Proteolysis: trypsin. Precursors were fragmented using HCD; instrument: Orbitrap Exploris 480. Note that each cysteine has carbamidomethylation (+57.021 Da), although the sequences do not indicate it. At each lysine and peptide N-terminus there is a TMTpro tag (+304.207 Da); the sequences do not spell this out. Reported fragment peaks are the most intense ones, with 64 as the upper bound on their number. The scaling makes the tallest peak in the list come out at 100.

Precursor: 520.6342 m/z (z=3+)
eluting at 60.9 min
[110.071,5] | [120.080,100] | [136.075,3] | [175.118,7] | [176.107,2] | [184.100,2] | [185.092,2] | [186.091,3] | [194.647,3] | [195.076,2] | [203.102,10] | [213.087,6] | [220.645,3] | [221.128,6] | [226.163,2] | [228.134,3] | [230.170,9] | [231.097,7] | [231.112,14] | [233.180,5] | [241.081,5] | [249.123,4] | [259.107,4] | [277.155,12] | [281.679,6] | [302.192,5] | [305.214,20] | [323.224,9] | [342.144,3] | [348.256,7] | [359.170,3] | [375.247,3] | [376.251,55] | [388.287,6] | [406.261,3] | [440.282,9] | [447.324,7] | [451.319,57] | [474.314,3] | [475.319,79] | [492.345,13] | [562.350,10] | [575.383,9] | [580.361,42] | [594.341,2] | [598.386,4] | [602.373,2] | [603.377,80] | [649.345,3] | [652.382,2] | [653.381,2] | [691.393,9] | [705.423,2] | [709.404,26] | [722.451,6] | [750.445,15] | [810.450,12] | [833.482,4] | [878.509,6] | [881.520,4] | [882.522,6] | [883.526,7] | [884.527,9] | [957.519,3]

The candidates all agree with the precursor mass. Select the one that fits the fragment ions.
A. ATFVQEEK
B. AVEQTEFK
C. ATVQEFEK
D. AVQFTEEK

D, i.e. AVQFTEEK. Matches (b and y ions) = 5 for A, 6 for B, 5 for C and 10 for D.

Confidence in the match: 99%
Fragment matches: F immonium at 120.080, int TE-28 at 203.102, int TE-18 at 213.087, int FT-28 at 221.128, y1^2 at 226.163, int VQ at 228.134, int TE at 231.097, int FT-18 at 231.112, int FT at 249.123, y2-18^2 at 281.679, whole tag at 305.214, a1 at 348.256, b1 at 376.251, a2 at 447.324, y1 at 451.319, b2 at 475.319, y2-18 at 562.350, a3 at 575.383, y2 at 580.361, b3 at 603.377, y3-18 at 691.393, y3 at 709.404, a4 at 722.451, b4 at 750.445, y4 at 810.450, b5-18 at 833.482, y5 at 957.519